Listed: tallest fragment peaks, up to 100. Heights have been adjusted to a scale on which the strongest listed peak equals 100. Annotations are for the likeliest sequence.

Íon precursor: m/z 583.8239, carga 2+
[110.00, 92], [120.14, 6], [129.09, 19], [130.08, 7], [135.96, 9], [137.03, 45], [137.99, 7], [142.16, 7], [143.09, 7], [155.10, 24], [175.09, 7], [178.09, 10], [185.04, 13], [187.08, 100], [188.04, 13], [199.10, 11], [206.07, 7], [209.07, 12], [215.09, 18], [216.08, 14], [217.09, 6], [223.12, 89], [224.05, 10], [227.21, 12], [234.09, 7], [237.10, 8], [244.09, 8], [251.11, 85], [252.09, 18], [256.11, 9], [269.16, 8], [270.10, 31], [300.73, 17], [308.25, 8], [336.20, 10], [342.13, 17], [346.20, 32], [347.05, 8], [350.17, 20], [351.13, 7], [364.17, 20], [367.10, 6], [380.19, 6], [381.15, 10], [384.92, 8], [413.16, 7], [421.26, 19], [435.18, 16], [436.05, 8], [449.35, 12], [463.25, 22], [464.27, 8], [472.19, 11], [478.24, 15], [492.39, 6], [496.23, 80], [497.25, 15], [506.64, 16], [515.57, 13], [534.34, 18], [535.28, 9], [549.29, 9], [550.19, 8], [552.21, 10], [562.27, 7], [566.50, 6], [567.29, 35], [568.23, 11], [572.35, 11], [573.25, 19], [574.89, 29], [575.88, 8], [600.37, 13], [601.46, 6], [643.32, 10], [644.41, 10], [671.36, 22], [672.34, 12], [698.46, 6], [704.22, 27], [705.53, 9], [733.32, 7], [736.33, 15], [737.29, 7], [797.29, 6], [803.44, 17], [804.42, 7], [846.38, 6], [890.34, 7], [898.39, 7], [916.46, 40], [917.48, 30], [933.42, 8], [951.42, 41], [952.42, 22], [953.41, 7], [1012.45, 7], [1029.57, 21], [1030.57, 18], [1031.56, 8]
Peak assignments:
y1 +K[Label:13C(6)15N(2)] 155.10
y2 +D 270.10
y4 +PE 496.23
y5 +A 567.29
y6 +H 704.22
y7 +V 803.44
y8 +L 916.46
y9 +L 1029.57
b2 +HL 251.11
b3 +L 364.17
b4 +V 463.25
b5 +H 600.37
b6 +A 671.36
b9 +PED 1012.45
y1-H2O 137.03
y3-H2O 381.15
y4-H2O 478.24
y8-H2O 898.39
b2-NH3 234.09
b3-H2O 346.20
a2 223.12
a3 336.20
a4 435.18
a5 572.35
a6 643.32
prec-H2O 2+ 574.89
b4 13C 464.27
y4 13C 497.25
y5 13C 568.23
b5 13C 601.46
b6 13C 672.34
y7 13C 804.42
y8 13C 917.48
First choice: HLLVHAPEDK[Label:13C(6)15N(2)] (99%)
Formula: C46[13C]6H83N13[15N]2O15; Precursor error: -0.2 ppm; Bonds covered: 8 of 9; Protein match: ATP-citrate synthase (ACLY, P53396); Position in protein: 168-177; Taxon: Homo sapiens; Measured neutral mass: 1165.633 Da; Stretches of unproven order: P7-E8

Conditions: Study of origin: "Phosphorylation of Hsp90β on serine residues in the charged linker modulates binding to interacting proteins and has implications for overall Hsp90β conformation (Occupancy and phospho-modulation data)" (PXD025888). The sample comes from Homo sapiens. Data were collected on Orbitrap Fusion. Expect fragment mass errors of up to 0.5 m/z.